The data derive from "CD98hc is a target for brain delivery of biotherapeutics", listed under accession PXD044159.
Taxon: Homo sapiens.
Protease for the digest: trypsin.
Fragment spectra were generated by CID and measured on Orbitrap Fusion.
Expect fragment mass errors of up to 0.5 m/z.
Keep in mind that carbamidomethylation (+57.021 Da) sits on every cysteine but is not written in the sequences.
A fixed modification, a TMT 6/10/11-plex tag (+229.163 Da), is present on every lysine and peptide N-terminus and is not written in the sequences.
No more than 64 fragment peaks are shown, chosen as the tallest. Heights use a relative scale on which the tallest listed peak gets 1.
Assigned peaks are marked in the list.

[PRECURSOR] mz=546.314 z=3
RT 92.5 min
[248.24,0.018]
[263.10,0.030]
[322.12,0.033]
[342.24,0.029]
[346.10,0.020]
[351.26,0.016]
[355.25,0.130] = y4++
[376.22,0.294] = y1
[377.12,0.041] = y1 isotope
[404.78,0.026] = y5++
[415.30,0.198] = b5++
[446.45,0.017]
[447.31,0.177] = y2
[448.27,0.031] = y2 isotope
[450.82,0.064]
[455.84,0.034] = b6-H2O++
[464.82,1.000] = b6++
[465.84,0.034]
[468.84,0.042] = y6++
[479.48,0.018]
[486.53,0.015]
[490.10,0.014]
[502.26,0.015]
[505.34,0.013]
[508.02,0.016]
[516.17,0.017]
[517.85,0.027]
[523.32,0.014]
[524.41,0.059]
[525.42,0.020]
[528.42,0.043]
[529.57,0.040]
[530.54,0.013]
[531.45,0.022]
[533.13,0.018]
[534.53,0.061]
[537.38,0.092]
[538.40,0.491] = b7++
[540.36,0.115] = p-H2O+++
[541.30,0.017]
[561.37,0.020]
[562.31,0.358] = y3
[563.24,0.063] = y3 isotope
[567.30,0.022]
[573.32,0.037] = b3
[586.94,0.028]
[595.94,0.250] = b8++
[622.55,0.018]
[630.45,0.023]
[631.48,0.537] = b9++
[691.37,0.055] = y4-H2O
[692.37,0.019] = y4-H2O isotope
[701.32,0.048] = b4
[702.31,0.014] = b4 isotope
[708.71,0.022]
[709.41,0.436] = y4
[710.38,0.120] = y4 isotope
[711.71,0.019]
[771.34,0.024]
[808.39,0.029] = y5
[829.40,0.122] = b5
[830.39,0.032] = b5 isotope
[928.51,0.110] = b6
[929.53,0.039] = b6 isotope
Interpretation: ELTQQVFDAK (confidence 99%)
Modifications: only the fixed ones; Calculated monoisotopic mass: 1635.9238 Da; Share of listed intensity explained: 83%; Backbone bonds with an ion: 7 of 9; Stretches of unproven order: E1-T3